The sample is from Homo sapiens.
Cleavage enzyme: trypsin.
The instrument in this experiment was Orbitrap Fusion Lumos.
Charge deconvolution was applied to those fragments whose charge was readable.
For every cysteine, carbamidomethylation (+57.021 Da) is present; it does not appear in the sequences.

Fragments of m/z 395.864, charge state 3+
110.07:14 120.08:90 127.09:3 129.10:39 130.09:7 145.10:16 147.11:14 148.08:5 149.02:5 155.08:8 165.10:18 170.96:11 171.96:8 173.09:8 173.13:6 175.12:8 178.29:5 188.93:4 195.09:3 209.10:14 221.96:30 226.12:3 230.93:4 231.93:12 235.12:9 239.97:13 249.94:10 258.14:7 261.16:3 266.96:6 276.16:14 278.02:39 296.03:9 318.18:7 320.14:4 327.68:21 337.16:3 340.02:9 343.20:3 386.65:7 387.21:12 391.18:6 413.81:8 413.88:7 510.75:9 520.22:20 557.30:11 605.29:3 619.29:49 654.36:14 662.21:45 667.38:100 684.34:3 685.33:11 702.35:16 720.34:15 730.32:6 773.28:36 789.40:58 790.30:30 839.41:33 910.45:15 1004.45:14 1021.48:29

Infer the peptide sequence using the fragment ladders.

Precursor at m/z 395.864 and 3+, hence neutral mass 1184.570 Da.

y-ion ladder, read starting at the C-terminus, from H2O plus a proton (19.018):
y1 147.11: +128.09 = K
y2 261.16: +114.05 = N
y3 318.18: +57.02 = G
y? 702.35: +384.17 = residues left unassigned
y? 839.41: +137.06 = H
y? 910.45: +71.04 = A
Whole peptide (MH+) minus the last y ion: 275.13 = a gap that fits F + Q, or K + M(+15.99) (order open)

Reading, N- to C-terminus: [275.13 Da]AH[384.17 Da]GNK (unresolved stretches are given as masses).

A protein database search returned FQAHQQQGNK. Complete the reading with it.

275.13 Da is FQ, whose residues add up to 275.127.
384.17 Da is QQQ, whose residues add up to 384.176.
Whole peptide: calculated 1184.569 Da, measured 1184.570.

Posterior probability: 0.99
Interpreted peaks: 147.11 (y1 +K), 261.16 (y2 +N), 318.18 (y3 +G), 702.35 (y6 +QQQ), 839.41 (y7 +H), 910.45 (y8 +A), 129.10 (y1-H2O), 130.09 (y1-NH3), 685.33 (y6-NH3), 1021.48 (y9-NH3), 337.16 (internal-QAH), 110.07 (H immonium), 120.08 (F immonium)